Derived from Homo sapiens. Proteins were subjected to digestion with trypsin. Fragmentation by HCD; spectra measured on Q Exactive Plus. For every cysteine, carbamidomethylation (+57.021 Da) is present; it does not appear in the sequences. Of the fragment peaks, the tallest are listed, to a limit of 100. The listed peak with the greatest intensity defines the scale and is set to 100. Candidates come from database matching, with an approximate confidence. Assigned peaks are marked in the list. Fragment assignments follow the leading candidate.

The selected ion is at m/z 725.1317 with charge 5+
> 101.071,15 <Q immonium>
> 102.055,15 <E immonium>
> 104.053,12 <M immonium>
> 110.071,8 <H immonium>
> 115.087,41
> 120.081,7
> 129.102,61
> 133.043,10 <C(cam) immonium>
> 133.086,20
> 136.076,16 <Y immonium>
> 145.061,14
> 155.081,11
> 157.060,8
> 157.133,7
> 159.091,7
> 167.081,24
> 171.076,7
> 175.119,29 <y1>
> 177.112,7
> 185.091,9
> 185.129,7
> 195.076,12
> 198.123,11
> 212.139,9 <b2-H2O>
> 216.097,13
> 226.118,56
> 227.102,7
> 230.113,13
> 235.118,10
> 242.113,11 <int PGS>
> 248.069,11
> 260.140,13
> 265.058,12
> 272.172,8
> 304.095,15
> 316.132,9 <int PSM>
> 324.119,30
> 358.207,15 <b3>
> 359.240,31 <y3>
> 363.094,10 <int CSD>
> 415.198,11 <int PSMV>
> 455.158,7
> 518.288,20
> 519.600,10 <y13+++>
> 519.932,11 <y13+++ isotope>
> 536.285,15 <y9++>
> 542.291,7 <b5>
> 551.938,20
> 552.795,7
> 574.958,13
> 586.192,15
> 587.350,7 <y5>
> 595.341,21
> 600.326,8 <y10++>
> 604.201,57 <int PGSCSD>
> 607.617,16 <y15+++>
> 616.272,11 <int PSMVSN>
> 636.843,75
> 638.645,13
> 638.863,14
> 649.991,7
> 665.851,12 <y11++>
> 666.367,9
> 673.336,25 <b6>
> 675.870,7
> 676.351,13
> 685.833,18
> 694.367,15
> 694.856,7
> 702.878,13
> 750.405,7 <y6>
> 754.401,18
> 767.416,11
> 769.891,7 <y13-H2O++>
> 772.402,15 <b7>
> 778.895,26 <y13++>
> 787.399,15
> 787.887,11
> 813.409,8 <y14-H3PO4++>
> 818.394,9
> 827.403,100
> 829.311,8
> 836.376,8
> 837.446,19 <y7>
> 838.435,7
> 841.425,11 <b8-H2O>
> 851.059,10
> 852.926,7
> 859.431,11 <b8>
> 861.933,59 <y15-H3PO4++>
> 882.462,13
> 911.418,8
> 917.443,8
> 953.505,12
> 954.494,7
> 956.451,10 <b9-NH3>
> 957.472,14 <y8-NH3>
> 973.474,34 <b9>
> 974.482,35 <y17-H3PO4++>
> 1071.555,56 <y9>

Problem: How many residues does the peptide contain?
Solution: A total of 32 residues.

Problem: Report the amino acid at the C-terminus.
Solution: Arginine (R).

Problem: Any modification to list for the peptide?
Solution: Yes, the peptide has phosphorylation on S19.

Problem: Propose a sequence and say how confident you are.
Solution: KTQPSMVSNPGSCSDPQPS(ph)PEMKPHSYLDAIR
Probability: 99%

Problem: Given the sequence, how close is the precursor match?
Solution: The theoretical m/z is 725.1293, which gives an error of +3.4 ppm.

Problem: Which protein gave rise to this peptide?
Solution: E3 ubiquitin-protein ligase makorin-2 (MKRN2, Q9H000), residues 121 to 152.